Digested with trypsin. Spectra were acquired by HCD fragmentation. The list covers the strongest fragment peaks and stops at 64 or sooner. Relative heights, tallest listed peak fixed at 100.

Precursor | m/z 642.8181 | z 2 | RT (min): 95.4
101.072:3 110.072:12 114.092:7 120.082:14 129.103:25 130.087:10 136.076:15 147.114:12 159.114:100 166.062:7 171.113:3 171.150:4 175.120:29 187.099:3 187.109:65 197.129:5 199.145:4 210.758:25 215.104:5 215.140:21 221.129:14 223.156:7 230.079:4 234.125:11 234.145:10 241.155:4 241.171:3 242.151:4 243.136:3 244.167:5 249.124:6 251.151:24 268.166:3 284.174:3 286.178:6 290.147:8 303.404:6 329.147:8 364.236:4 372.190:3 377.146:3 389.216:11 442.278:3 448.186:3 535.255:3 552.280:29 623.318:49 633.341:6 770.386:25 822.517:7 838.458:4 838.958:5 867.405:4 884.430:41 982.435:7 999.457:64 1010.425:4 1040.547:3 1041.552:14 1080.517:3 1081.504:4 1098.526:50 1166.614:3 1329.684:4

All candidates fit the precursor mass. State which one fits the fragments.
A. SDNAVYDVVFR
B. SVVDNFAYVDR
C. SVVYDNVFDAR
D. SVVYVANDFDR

B

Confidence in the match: 99%
Fragment matches: 120.082 (immonium F) | 136.076 (immonium Y) | 159.114 (a2) | 171.150 (int. VV-CO) | 175.120 (y1) | 187.109 (b2) | 199.145 (int. VV) | 215.104 (int. VD) | 230.079 (int. DN) | 268.166 (b3-H2O) | 286.178 (b3) | 290.147 (y2) | 329.147 (int. VDN) | 372.190 (y3-NH3) | 377.146 (int. DNF) | 389.216 (y3) | 448.186 (int. DNFA) | 535.255 (y4-NH3) | 552.280 (y4) | 623.318 (y5) | 770.386 (y6) | 867.405 (y7-NH3) | 884.430 (y7) | 982.435 (y8-NH3) | 999.457 (y8) | 1080.517 (y9-H2O) | 1081.504 (y9-NH3) | 1098.526 (y9)